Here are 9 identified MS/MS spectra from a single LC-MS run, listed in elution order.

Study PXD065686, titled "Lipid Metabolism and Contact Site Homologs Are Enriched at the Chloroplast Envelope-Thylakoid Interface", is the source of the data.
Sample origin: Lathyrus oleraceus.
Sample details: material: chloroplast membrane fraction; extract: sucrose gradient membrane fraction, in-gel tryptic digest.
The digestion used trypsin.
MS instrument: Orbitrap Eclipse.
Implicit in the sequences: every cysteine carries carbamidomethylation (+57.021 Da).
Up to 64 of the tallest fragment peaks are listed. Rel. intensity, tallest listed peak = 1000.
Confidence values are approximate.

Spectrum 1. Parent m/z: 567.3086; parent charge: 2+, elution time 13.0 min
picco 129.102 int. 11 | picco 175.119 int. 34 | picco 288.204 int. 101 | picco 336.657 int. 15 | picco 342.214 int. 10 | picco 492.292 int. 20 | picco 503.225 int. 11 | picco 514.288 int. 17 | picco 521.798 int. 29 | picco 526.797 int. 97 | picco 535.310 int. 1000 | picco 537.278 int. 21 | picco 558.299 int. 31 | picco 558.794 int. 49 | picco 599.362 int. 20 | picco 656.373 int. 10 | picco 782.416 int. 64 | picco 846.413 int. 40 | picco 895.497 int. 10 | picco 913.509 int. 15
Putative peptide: RKEGM(ox)VELR
ID confidence: 90%
Close rivals: none
Modified residues: oxidation on M5; Bonds covered: 2 of 8; Organism: Pisum sativum
Explained peaks: 175.119 y1+; 288.204 y2+; 846.413 b7+; 656.373 y6-CH4SO+; 913.509 y8-CH4SO+; 782.416 b7-CH4SO+; 895.497 b8-CH4SO+; 535.310 precursor-CH4SO++; 558.299 precursor-H2O++; 558.794 precursor-NH3++

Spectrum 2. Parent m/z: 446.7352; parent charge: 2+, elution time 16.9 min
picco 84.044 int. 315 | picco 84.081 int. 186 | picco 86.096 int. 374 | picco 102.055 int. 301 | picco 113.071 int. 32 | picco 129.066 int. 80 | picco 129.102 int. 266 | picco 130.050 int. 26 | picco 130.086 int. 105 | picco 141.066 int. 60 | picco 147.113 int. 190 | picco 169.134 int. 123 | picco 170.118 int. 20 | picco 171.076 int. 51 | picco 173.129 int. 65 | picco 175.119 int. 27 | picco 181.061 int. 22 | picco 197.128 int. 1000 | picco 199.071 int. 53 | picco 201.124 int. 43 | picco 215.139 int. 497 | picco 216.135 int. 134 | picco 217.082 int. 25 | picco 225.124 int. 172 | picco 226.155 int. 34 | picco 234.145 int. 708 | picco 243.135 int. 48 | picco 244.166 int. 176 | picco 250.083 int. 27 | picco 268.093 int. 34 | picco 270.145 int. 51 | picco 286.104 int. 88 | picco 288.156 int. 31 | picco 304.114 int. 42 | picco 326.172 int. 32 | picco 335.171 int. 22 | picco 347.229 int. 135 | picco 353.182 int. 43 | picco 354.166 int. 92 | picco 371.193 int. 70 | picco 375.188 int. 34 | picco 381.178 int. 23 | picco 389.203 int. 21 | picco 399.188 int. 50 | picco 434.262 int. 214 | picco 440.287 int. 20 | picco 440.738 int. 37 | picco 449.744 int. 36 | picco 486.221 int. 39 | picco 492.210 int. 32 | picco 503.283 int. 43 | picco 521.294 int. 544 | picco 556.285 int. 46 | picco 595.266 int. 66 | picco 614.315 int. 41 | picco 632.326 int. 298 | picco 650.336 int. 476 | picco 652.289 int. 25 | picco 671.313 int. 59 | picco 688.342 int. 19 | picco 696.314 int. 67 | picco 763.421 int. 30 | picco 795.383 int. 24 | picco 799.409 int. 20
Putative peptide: ELESSISK
ID confidence: 99%
Close rivals: none
Modified residues: none; Bonds covered: 7 of 7; Organism: Pisum sativum
Explained peaks: 147.113 y1+; 234.145 y2+; 347.229 y3+; 434.262 y4+; 521.294 y5+; 650.336 y6+; 763.421 y7+; 243.135 b2+; 129.102 y1-H2O+; 130.086 y1-NH3+; 216.135 y2-H2O+; 503.283 y5-H2O+; 632.326 y6-H2O+; 225.124 b2-H2O+; 354.166 b3-H2O+; 102.055 a1+; 215.139 a2+; 173.129 internal-SI-CO; 199.071 internal-ES-H2O; 201.124 internal-SI; 217.082 internal-ES; 270.145 internal-SSI-H2O; 286.104 internal-ESS-H2O; 288.156 internal-SSI; 304.114 internal-ESS; 375.188 internal-SSIS; 84.044 imm. E-H2O; 84.081 imm. K-NH3; 86.096 imm. L/I

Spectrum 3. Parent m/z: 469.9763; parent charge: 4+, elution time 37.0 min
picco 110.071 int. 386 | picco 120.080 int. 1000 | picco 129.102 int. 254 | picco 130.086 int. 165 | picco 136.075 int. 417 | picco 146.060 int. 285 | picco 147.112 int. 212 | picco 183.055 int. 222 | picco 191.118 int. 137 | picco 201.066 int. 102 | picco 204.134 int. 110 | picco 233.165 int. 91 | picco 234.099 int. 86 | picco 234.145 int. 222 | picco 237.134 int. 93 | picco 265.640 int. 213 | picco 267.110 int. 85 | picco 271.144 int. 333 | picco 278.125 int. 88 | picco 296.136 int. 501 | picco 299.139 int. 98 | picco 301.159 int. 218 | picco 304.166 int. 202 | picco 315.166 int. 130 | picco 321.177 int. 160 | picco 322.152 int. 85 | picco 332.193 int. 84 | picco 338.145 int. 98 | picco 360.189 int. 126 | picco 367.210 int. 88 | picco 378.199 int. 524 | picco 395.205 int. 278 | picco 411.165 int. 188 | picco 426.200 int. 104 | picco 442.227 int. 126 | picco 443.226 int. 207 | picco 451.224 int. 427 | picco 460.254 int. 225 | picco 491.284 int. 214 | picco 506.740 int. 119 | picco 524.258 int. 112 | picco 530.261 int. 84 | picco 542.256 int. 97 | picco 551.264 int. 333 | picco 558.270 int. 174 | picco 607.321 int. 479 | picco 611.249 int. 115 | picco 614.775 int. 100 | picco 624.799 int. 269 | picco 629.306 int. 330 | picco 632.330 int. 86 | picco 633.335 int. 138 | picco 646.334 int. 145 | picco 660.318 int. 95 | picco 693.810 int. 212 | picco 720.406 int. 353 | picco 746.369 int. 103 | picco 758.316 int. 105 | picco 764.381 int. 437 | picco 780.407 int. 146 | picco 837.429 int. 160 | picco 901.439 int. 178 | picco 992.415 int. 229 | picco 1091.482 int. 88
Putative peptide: GTHVYAFAEHGTDLGSSK
ID confidence: 99%
Close rivals: none
Modified residues: none; Bonds covered: 12 of 17
Explained peaks: 147.112 y1+; 234.145 y2+; 321.177 y3+; 378.199 y4+; 491.284 y5+; 764.381 y8+; 901.439 y9+; 451.224 y9++; 551.264 y11++; 624.799 y12++; 660.318 y13++; 296.136 b3+; 395.205 b4+; 558.270 b5+; 629.306 b6+; 693.810 b13++; 129.102 y1-H2O+; 130.086 y1-NH3+; 360.189 y4-H2O+; 746.369 y8-H2O+; 506.740 y10-H2O++; 542.256 y11-H2O++; 278.125 b3-H2O+; 367.210 a4+; 237.134 internal-HV; 267.110 internal-EH; 338.145 internal-AEH; 411.165 internal-HGTD; 110.071 imm. H; 120.080 imm. F; 136.075 imm. Y

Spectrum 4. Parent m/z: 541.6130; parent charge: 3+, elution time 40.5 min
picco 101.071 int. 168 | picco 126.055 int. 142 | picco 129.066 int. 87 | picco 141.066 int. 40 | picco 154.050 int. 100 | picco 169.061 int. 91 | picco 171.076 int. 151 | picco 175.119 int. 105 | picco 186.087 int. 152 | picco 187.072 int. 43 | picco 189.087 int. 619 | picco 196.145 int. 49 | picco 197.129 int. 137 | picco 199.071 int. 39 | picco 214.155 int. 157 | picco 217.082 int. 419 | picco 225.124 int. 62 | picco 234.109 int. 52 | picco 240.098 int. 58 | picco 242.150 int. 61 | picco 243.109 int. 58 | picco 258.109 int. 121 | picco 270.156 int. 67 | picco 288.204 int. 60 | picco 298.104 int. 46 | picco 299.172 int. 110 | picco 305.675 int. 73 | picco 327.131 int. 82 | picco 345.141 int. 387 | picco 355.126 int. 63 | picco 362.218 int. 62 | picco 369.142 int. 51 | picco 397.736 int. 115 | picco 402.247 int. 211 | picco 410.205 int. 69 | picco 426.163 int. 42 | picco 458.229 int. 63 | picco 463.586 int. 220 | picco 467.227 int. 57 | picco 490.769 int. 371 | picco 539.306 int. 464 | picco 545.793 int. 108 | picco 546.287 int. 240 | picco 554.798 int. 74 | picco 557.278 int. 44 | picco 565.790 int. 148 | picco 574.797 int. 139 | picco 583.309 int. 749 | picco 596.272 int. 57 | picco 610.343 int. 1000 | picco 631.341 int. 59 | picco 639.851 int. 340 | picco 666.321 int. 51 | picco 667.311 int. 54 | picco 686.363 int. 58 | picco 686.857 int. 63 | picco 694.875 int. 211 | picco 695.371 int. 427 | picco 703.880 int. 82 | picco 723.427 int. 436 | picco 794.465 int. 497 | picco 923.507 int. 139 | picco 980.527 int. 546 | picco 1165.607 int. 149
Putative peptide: SEQLGQGEAIAHNLR
ID confidence: 99%
Close rivals: none
Modified residues: none; Bonds covered: 13 of 14
Explained peaks: 175.119 y1+; 288.204 y2+; 402.247 y3+; 539.306 y4+; 270.156 y4++; 610.343 y5+; 305.675 y5++; 723.427 y6+; 362.218 y6++; 794.465 y7+; 397.736 y7++; 923.507 y8+; 980.527 y9+; 490.769 y9++; 554.798 y10++; 1165.607 y11+; 583.309 y11++; 639.851 y12++; 703.880 y13++; 217.082 b2+; 345.141 b3+; 458.229 b4+; 545.793 y10-H2O++; 546.287 y10-NH3++; 574.797 y11-NH3++; 631.341 y12-NH3++; 694.875 y13-H2O++; 695.371 y13-NH3++; 199.071 b2-H2O+; 327.131 b3-H2O+; 189.087 a2+; 169.061 internal-GE-H2O; 186.087 internal-GQ; 187.072 internal-GE; 214.155 internal-QL-CO; 240.098 internal-EQ-H2O; 242.150 internal-QL; 243.109 internal-GQG; 258.109 internal-EQ; 299.172 internal-QLG; 101.071 imm. Q

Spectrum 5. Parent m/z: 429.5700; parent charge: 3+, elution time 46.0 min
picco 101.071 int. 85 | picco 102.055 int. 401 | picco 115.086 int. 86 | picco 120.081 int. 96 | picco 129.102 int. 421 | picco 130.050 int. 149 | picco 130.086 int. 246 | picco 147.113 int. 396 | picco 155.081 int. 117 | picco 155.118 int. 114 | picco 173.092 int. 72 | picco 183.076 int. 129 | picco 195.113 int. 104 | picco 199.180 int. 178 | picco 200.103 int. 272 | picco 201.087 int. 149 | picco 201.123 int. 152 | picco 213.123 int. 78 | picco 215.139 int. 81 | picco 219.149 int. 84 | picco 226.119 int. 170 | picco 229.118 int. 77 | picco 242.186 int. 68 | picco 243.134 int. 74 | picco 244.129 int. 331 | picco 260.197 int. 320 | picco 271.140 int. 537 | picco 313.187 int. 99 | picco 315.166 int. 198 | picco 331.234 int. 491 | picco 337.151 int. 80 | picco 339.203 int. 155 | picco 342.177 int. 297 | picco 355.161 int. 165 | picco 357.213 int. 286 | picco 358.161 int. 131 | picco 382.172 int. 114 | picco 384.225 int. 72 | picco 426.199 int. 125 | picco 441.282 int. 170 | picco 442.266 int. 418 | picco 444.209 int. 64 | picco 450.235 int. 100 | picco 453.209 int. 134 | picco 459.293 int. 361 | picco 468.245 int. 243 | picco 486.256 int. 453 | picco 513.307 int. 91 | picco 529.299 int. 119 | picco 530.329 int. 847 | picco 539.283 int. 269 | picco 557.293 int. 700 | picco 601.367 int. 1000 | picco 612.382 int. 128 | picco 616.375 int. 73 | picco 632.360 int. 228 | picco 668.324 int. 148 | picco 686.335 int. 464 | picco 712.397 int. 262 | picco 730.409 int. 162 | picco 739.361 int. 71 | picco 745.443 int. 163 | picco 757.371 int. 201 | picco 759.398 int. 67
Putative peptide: KDLEAEAAQALK
ID confidence: 99%
Close rivals: none
Modified residues: none; Bonds covered: 10 of 11; Organism: Pisum sativum
Explained peaks: 147.113 y1+; 260.197 y2+; 331.234 y3+; 459.293 y4+; 530.329 y5+; 601.367 y6+; 730.409 y7+; 244.129 b2+; 357.213 b3+; 486.256 b4+; 557.293 b5+; 686.335 b6+; 757.371 b7+; 129.102 y1-H2O+; 130.086 y1-NH3+; 242.186 y2-H2O+; 441.282 y4-H2O+; 442.266 y4-NH3+; 513.307 y5-NH3+; 712.397 y7-H2O+; 226.119 b2-H2O+; 339.203 b3-H2O+; 468.245 b4-H2O+; 539.283 b5-H2O+; 668.324 b6-H2O+; 739.361 b7-H2O+; 529.299 a5+; 173.092 internal-EA-CO; 183.076 internal-EA-H2O; 200.103 internal-AQ; 201.087 internal-EA; 201.123 internal-DL-CO; 215.139 internal-LE-CO; 229.118 internal-DL; 243.134 internal-LE; 271.140 internal-AAQ; 313.187 internal-QAL; 342.177 internal-AAQA; 358.161 internal-DLE; 384.225 internal-AQAL; 101.071 imm. Q; 102.055 imm. E

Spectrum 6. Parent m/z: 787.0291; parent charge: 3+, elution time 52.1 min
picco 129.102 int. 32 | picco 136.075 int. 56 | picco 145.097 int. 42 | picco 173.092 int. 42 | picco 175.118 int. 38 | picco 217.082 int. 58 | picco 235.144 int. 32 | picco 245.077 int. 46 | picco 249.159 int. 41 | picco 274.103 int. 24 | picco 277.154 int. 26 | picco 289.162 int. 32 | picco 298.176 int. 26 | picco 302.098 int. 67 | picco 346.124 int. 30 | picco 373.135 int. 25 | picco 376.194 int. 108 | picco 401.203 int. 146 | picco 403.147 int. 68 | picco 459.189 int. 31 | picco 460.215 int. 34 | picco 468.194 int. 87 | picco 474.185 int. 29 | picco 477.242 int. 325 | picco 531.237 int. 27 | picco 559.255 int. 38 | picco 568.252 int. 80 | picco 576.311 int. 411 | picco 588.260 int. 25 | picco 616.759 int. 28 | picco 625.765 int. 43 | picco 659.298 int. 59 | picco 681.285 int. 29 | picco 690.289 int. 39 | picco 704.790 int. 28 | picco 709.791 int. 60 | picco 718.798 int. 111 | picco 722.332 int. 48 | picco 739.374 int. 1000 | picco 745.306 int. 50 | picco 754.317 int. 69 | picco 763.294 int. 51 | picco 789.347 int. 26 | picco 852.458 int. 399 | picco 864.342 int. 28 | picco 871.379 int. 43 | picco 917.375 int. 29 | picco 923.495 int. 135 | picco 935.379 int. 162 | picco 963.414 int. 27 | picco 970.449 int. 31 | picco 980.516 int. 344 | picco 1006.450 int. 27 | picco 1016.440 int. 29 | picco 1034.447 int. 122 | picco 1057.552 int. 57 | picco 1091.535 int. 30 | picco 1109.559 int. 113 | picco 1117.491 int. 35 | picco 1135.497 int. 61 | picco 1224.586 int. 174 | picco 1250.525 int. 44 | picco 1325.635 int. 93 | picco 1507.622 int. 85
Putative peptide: ATDDKGAEM(ox)VTDEGAIYVTSNR
ID confidence: 99%
Close rivals: none
Modified residues: oxidation on M9; Bonds covered: 18 of 21; Organism: Pisum sativum
Explained peaks: 175.118 y1+; 289.162 y2+; 376.194 y3+; 477.242 y4+; 576.311 y5+; 739.374 y6+; 852.458 y7+; 923.495 y8+; 980.516 y9+; 1109.559 y10+; 1224.586 y11+; 1325.635 y12+; 173.092 b2+; 403.147 b4+; 531.237 b5+; 588.260 b6+; 659.298 b7+; 935.379 b9+; 468.194 b9++; 1034.447 b10+; 1135.497 b11+; 568.252 b11++; 1250.525 b12+; 625.765 b12++; 690.289 b13++; 718.798 b14++; 1507.622 b15+; 754.317 b15++; 460.215 y4-NH3+; 970.449 y18-NH3++; 871.379 b9-CH4SO+; 917.375 b9-H2O+; 459.189 b9-H2O++; 1016.440 b10-H2O+; 1117.491 b11-H2O+; 616.759 b12-H2O++; 681.285 b13-H2O++; 709.791 b14-H2O++; 745.306 b15-H2O++; 145.097 a2+; 1006.450 a10+; 217.082 internal-TD; 245.077 internal-DE; 249.159 internal-IY-CO; 277.154 internal-IY; 302.098 internal-DEG; 346.124 internal-TDE; 373.135 internal-DEGA; 136.075 imm. Y

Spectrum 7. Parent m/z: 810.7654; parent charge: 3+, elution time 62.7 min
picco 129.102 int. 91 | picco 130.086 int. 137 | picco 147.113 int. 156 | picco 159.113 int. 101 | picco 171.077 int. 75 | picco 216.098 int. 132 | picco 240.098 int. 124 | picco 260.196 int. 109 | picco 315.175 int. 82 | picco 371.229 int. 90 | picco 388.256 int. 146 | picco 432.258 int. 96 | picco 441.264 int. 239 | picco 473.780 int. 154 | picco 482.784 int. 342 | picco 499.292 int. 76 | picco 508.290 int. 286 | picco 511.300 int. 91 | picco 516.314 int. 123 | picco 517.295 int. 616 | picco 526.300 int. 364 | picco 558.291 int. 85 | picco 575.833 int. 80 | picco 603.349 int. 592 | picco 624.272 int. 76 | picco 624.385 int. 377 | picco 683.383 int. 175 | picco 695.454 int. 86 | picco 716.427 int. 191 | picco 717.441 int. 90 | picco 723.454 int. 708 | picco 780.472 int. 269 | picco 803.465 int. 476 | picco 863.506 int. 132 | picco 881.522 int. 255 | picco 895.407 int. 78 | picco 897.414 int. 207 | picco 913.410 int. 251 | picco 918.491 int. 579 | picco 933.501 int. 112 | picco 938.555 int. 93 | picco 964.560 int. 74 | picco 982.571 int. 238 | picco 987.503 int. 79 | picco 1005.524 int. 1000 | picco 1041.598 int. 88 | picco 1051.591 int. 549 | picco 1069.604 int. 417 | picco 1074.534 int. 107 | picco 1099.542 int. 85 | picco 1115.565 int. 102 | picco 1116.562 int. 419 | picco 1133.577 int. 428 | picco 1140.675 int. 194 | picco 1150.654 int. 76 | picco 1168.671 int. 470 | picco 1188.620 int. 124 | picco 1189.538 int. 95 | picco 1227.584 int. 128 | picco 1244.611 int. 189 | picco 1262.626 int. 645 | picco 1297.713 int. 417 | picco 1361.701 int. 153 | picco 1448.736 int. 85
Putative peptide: TGRPVLVGTTSVEQSDSLSQQLK
ID confidence: 99%
Close rivals: none
Modified residues: none; Bonds covered: 19 of 22
Explained peaks: 147.113 y1+; 260.196 y2+; 388.256 y3+; 516.314 y4+; 603.349 y5+; 716.427 y6+; 803.465 y7+; 918.491 y8+; 1005.524 y9+; 1133.577 y10+; 1262.626 y11+; 1361.701 y12+; 1448.736 y13+; 315.175 b3+; 511.300 b5+; 624.385 b6+; 723.454 b7+; 780.472 b8+; 881.522 b9+; 441.264 b9++; 982.571 b10+; 1069.604 b11+; 1168.671 b12+; 1297.713 b13+; 129.102 y1-H2O+; 130.086 y1-NH3+; 371.229 y3-NH3+; 499.292 y4-NH3+; 987.503 y9-H2O+; 1115.565 y10-H2O+; 1116.562 y10-NH3+; 558.291 y10-H2O++; 1244.611 y11-H2O+; 863.506 b9-H2O+; 432.258 b9-H2O++; 964.560 b10-H2O+; 482.784 b10-H2O++; 1051.591 b11-H2O+; 526.300 b11-H2O++; 1150.654 b12-H2O+; 575.833 b12-H2O++; 695.454 a7+; 1140.675 a12+; 216.098 internal-QS

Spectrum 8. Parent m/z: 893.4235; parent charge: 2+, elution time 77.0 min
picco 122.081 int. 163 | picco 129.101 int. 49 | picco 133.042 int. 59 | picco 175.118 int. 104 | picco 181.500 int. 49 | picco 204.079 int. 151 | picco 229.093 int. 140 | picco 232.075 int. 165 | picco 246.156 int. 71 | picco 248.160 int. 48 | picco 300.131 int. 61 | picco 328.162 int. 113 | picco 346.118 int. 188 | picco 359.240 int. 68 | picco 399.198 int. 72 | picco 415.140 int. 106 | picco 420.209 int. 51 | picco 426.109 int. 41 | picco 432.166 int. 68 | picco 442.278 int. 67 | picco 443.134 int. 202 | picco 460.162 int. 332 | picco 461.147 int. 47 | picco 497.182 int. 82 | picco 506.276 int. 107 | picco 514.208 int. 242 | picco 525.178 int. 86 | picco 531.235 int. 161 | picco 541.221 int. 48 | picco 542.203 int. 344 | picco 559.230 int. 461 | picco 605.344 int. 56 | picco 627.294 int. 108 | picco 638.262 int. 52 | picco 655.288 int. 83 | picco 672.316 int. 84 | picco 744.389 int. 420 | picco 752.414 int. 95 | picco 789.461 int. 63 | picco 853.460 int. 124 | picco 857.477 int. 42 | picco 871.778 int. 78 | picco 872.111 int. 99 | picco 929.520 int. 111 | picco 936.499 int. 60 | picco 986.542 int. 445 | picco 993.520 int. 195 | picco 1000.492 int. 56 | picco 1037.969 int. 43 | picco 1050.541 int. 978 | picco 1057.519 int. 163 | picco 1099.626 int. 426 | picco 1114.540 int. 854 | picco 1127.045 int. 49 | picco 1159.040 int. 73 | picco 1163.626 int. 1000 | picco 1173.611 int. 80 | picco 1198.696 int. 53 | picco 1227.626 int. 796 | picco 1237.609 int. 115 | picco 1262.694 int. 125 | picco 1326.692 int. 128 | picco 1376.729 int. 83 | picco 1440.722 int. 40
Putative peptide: CANNVLGGM(ox)TFVM(ox)LAR
ID confidence: 99%
Close rivals: none
Modified residues: oxidation on M9 and oxidation on M13; Bonds covered: 14 of 15; Organism: Pisum sativum
Explained peaks: 175.118 y1+; 246.156 y2+; 359.240 y3+; 506.276 y4+; 605.344 y5+; 752.414 y6+; 853.460 y7+; 1000.492 y8+; 1057.519 y9+; 1114.540 y10+; 1227.626 y11+; 1326.692 y12+; 1440.722 y13+; 232.075 b2+; 346.118 b3+; 460.162 b4+; 559.230 b5+; 672.316 b6+; 442.278 y4-CH4SO+; 789.461 y7-CH4SO+; 936.499 y8-CH4SO+; 993.520 y9-CH4SO+; 1050.541 y10-CH4SO+; 1163.626 y11-CH4SO+; 1262.694 y12-CH4SO+; 1376.729 y13-CH4SO+; 443.134 b4-NH3+; 541.221 b5-H2O+; 542.203 b5-NH3+; 655.288 b6-NH3+; 133.042 a1+; 204.079 a2+; 432.166 a4+; 531.235 a5+; 229.093 internal-NN; 300.131 internal-ANN; 328.162 internal-NNV; 399.198 internal-ANNV

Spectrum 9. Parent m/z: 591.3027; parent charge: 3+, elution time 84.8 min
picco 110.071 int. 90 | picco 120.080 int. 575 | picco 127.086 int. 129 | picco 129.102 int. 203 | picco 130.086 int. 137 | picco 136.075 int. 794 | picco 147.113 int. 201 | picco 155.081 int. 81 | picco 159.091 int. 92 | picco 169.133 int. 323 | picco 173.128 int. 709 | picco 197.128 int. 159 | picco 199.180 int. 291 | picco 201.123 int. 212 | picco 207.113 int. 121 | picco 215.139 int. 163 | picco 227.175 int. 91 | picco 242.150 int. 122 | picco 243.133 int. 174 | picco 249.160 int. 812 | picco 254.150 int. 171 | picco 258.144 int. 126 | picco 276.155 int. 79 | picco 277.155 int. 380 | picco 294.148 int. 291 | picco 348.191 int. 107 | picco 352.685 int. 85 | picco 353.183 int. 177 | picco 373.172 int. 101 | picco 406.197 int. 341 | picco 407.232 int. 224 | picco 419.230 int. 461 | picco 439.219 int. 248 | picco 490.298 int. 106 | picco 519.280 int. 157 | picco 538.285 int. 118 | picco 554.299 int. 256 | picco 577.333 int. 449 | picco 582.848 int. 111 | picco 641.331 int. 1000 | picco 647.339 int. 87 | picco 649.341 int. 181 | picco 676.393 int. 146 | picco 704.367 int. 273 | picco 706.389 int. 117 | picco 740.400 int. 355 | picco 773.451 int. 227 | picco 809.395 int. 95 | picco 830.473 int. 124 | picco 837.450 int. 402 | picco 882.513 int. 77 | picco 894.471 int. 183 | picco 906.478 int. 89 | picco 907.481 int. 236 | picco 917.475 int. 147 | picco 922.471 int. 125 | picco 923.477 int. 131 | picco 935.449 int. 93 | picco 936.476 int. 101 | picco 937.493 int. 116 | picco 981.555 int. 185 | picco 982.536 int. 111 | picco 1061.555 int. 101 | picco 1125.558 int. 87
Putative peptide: YLELQGSSGPVSFLM(ox)K
ID confidence: 99%
Close rivals: none
Modified residues: oxidation on M15; Bonds covered: 13 of 15; Organism: Pisum sativum
Explained peaks: 147.113 y1+; 294.148 y2+; 407.232 y3+; 554.299 y4+; 641.331 y5+; 740.400 y6+; 837.450 y7+; 419.230 y7++; 894.471 y8+; 1125.558 y11+; 277.155 b2+; 406.197 b3+; 519.280 b4+; 647.339 b5+; 704.367 b6+; 935.449 b9+; 129.102 y1-H2O+; 130.086 y1-NH3+; 490.298 y4-CH4SO+; 577.333 y5-CH4SO+; 773.451 y7-CH4SO+; 830.473 y8-CH4SO+; 1061.555 y11-CH4SO+; 249.160 a2+; 127.086 internal-GP-CO; 155.081 internal-GP; 169.133 internal-PV-CO; 197.128 internal-PV; 215.139 internal-LE-CO; 242.150 internal-LQ; 243.133 internal-LE; 254.150 internal-GPV; 348.191 internal-SFL; 120.080 imm. F; 136.075 imm. Y